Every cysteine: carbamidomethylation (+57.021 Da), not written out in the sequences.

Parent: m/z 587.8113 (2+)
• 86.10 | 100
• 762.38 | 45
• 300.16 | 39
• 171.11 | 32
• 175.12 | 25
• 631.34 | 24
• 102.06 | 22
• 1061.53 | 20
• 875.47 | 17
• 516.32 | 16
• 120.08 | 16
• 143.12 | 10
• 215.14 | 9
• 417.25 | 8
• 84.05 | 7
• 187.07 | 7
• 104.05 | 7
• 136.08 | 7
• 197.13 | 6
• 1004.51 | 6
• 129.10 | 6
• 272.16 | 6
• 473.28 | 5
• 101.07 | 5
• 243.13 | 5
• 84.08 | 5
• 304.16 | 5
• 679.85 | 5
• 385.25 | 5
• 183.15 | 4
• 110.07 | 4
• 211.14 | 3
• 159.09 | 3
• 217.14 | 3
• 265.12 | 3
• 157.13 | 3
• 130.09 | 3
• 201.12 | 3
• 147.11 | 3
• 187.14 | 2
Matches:
* LGEIMDVLER (0.99)
Mods: none
Formula: C50H87N13O17S
Intensity explained: 80%
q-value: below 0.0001
Assignments: 175.12 -> y1; 304.16 -> y2; 417.25 -> y3; 516.32 -> y4; 631.34 -> y5; 762.38 -> y6; 875.47 -> y7; 1004.51 -> y8; 1061.53 -> y9; 171.11 -> b2; 300.16 -> b3; 143.12 -> a2; 187.07 -> int. GE; 215.14 -> int. EI-CO; 243.13 -> int. EI; 84.05 -> immonium E-H2O; 86.10 -> immonium L/I; 102.06 -> immonium E; 104.05 -> immonium M

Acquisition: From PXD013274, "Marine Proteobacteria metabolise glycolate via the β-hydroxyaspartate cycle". Organism: Paracoccus denitrificans PD1222. Experimental condition: strain: PD1222; material: cells; time: mid-exponential phase; extract: SDS lysate, tryptic peptides (SP3). Protease: trypsin. Mass spectrometer: Q Exactive.